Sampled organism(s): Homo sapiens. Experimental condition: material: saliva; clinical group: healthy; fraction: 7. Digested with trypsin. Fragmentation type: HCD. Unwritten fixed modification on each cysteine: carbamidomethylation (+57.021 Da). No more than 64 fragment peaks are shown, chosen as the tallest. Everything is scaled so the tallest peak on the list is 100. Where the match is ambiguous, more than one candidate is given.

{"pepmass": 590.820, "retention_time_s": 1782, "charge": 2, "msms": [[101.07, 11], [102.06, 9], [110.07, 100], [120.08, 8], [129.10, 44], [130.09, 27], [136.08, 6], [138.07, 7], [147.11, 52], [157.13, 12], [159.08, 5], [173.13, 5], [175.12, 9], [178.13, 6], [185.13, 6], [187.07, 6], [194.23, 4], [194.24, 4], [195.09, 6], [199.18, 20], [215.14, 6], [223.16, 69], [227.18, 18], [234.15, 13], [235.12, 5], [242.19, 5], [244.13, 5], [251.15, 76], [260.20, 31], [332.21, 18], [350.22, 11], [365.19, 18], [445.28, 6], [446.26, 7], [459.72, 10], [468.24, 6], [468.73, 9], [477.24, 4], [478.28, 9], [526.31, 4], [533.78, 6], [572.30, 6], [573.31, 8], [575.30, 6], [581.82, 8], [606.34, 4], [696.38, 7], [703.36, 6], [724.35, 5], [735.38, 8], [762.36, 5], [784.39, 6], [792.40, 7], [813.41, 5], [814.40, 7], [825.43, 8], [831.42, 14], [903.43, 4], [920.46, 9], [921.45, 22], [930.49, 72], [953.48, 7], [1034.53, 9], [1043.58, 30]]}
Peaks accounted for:
imm(Q) 101.07
imm(E) 102.06
imm(H) 110.07
y1-H2O 129.10
y1-NH3 130.09
y1 147.11
EG-CO internal 159.08
EG internal 187.07
a2 223.16
y2-H2O 242.19
b2 251.15
y2 260.20
b3-H2O 332.21
b3 350.22
y4 446.26
b4 478.28
y5 575.30
precursor-H2O^2 581.82
b5 606.34
y6 703.36
b6 735.38
b7 792.40
y7-H2O 813.41
y7-NH3 814.40
y7 831.42
b8-H2O 903.43
b8 921.45
y8 930.49
b9 1034.53
y9 1043.58
Hits:
#1 HLVQQEGQ[Deamidated]LK	very strong
PTMs: deamidation on Q8 | Source protein: Involucrin (IVL, P07476) | Position in protein: 395-404 | Organism: Homo sapiens | Precursor neutral mass: 1179.625 Da | Order not fixed by the main ion series: none